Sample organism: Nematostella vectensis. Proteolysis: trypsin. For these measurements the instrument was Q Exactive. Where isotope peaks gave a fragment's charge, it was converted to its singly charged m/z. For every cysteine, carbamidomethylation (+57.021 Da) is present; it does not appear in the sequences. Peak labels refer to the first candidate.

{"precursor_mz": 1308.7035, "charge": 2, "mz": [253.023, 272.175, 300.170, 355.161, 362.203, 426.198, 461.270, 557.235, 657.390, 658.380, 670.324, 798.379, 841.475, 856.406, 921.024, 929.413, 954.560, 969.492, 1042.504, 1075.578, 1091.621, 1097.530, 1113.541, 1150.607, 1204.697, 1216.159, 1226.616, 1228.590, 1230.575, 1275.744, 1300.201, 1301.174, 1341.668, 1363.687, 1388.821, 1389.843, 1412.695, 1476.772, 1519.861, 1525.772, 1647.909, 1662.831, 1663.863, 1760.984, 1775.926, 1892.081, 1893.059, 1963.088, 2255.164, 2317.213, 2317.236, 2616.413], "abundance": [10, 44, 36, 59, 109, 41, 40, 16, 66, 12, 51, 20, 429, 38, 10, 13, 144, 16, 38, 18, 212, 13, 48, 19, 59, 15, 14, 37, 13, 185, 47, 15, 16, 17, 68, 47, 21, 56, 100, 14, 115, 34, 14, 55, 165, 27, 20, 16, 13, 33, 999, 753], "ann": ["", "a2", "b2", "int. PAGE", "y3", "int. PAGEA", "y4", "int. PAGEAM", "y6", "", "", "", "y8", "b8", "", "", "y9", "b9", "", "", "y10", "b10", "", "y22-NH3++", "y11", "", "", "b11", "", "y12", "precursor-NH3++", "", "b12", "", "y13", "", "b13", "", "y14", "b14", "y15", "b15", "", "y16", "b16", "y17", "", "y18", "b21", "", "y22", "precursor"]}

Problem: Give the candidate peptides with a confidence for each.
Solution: WLPAGEAMLQMIAIHLPSPVVSQK
ID confidence: 0.99

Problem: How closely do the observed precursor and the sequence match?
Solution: The calculated value is m/z 1308.7057, and the resulting error is -1.7 ppm.

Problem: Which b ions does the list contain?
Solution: b2, b8, b9, b10, b11, b12, b13, b14, b15, b16 and b21.

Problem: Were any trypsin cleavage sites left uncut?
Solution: Zero.

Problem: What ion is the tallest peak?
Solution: The ion observed at m/z 2317.236 is y22. It represents the last 22 residues (PAGEAMLQMIAIHLPSPVVSQK), charge 1+.